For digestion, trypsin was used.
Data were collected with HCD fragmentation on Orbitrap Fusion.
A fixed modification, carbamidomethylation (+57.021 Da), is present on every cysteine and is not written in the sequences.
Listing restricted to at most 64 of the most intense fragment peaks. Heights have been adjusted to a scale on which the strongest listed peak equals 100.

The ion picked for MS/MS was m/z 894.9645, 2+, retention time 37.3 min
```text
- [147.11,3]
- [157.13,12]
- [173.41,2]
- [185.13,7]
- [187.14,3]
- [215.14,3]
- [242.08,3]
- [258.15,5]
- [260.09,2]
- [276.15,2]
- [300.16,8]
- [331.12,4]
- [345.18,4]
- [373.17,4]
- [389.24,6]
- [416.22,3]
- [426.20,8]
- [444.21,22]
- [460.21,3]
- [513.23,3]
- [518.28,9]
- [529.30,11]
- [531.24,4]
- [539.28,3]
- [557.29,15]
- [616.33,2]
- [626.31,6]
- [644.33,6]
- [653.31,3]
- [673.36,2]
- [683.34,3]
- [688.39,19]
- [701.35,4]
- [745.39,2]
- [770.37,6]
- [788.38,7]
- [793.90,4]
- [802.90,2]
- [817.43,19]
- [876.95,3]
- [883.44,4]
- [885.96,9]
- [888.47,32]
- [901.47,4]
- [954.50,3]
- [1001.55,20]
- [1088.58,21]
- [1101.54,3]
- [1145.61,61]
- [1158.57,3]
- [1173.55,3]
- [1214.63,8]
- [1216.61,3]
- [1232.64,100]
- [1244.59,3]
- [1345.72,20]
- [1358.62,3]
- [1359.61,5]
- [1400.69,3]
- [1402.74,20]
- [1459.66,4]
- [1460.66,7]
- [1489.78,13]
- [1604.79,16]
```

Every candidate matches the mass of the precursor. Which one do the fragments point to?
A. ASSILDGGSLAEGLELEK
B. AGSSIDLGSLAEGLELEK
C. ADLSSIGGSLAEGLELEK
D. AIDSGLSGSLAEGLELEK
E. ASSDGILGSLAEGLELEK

D: AIDSGLSGSLAEGLELEK.

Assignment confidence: 0.99
Matched peaks: y12 at 1232.64, y11 at 1145.61, y8 at 888.47, b5 at 444.21, y10 at 1088.58, y14 at 1402.74, y13 at 1345.72, y9 at 1001.55, y6 at 688.39, y7 at 817.43, y16 at 1604.79, b6 at 557.29, y15 at 1489.78, a2 at 157.13, a6 at 529.30, precursor-H2O^2 at 885.96, y4 at 518.28, b3 at 300.16, b5-H2O at 426.20, y12-H2O at 1214.63, b2 at 185.13, b9 at 788.38, b7 at 644.33, y3 at 389.24, b9-H2O at 770.37, b7-H2O at 626.31, y2-H2O at 258.15, b10-H2O at 883.44, internal IDSG at 373.17, b10 at 901.47, y16-H2O^2 at 793.90, b8 at 701.35, internal SGLS at 345.18, b6-H2O at 539.28, b12 at 1101.54, b15 at 1400.69, y1 at 147.11, b11-H2O at 954.50, a5 at 416.22, b8-H2O at 683.34, internal DSG-H2O at 242.08, b13 at 1158.57, a7 at 616.33, y16^2 at 802.90, y15^2 at 745.39, y13^2 at 673.36, y2 at 276.15, internal DSG at 260.09